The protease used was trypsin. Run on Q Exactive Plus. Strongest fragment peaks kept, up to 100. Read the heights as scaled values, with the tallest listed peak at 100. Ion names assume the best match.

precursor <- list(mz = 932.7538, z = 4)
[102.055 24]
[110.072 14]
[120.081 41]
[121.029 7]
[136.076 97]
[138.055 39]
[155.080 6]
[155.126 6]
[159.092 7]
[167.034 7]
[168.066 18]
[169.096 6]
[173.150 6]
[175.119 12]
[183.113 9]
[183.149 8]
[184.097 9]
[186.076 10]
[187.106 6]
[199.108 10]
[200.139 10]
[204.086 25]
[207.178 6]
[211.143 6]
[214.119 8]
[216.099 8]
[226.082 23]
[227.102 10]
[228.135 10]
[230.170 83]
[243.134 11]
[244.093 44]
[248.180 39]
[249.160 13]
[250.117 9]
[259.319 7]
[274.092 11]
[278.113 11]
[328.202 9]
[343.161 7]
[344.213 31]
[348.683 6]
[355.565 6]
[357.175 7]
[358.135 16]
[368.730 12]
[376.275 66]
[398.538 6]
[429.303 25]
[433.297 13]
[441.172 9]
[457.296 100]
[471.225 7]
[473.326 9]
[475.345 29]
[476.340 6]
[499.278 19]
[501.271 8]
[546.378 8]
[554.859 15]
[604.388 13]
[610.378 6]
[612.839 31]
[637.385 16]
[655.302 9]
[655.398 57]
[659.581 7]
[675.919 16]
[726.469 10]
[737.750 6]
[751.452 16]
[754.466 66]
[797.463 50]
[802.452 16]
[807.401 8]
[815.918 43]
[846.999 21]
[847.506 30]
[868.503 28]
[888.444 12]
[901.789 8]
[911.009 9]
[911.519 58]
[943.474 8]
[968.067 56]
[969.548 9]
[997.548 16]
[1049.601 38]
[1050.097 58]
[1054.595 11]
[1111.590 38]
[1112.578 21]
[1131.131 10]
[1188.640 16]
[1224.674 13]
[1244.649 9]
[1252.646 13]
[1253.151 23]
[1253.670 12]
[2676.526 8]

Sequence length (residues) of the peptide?
The peptide is 25 residues long.

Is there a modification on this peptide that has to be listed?
Yes. On the peptide: a TMT 6/10/11-plex tag on the N-terminus, a TMT 6/10/11-plex tag on K21 and a TMT 6/10/11-plex tag on K25.

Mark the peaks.
376.28 → y1
475.35 → y2
604.39 → y3
751.45 → y4
554.86 → y5^2
675.92 → y7^2
797.46 → y9^2
847.00 → y10^2
911.52 → y11^2
968.07 → y12^2
1049.60 → y13^2
1131.13 → y14^2
344.21 → b1
457.30 → b2
655.40 → b4
754.47 → b5
868.50 → b6
997.55 → b7
1111.59 → b8
1224.67 → b9
610.38 → y6-18^2
637.39 → b4-18
429.30 → a2
726.47 → a5
183.15 → internal-IP-28
199.11 → internal-PT
200.14 → internal-NL-28
211.14 → internal-IP
214.12 → internal-VN
216.10 → internal-NE-28
226.08 → internal-NE-18
228.14 → internal-NL
243.13 → internal-LE
244.09 → internal-NE
250.12 → internal-NY-28
278.11 → internal-NY
343.16 → internal-VNE
357.18 → internal-ENL
358.14 → internal-NEN
655.30 → internal-PTVNEN
102.06 → E immonium
120.08 → F immonium
136.08 → Y immonium
230.17 → intact tag
847.51 → y10^2 13C
1050.10 → y13^2 13C

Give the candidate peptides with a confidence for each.
(+229.16)-NIPTVNENLENYYLEVNELEK(+229.16)FEVK(+229.16), 0.99

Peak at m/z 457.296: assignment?
Assignment for m/z 457.296: b2, i.e. the first 2 residues (NI), charge 1+.

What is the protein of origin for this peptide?
Lumican (LUM, A0A8C0SV20), residues 268 to 292.

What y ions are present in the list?
y1, y2, y3, y4, y5, y7, y9, y10, y11, y12, y13 and y14.

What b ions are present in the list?
b1, b2, b4, b5, b6, b7, b8 and b9.